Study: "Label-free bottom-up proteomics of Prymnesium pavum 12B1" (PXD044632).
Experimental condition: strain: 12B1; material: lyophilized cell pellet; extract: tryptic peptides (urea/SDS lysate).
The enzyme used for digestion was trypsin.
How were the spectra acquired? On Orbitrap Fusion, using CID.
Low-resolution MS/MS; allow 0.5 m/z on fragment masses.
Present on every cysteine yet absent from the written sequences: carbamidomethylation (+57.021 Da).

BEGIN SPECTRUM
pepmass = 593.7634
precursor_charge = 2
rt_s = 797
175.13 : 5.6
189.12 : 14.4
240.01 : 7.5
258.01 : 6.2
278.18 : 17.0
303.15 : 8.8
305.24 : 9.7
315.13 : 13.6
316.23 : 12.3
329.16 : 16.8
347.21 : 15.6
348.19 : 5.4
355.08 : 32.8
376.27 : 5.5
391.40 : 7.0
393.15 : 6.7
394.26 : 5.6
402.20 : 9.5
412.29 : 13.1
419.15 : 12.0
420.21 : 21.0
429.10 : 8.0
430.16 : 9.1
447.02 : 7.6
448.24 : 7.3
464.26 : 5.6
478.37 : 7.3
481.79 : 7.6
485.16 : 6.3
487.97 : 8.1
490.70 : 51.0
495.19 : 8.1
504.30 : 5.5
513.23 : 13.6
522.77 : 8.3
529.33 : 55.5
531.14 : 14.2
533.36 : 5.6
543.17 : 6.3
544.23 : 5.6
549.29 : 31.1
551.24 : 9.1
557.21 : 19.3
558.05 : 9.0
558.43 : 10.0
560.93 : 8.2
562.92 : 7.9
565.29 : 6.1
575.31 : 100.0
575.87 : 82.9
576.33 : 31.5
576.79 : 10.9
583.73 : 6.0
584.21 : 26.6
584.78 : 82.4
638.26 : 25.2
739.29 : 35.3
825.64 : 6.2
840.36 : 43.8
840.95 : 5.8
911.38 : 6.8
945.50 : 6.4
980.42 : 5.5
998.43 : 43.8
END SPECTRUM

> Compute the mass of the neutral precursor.
1185.512 Da, the result of (m/z minus 1.00728) times 2.

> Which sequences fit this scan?
#1 TSSATTSMDTGK (prob. 0.99)

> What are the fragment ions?
584.78 p-H2O++; 998.43 y10; 840.36 y8; 739.29 y7; 549.29 b6; 638.26 y6; 420.21 y4; 329.16 b4-H2O; 347.21 b4; 189.12 b2; 531.14 b6-H2O; 305.24 y3; 402.20 y4-H2O; 551.24 y5; 430.16 b5-H2O; 448.24 b5; 911.38 y9; 543.17 y11++; 258.01 b3-H2O; 980.42 y10-H2O

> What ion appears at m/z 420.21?
It is y4 at m/z 420.21: the last 4 residues (DTGK), charge 1+.

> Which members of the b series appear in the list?
b2, b4, b5 and b6.

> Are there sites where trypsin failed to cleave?
No missed cleavages.

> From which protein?
Protein YIPF (AB1Y20_012425, A0AB34ILD4), residues 30 to 41.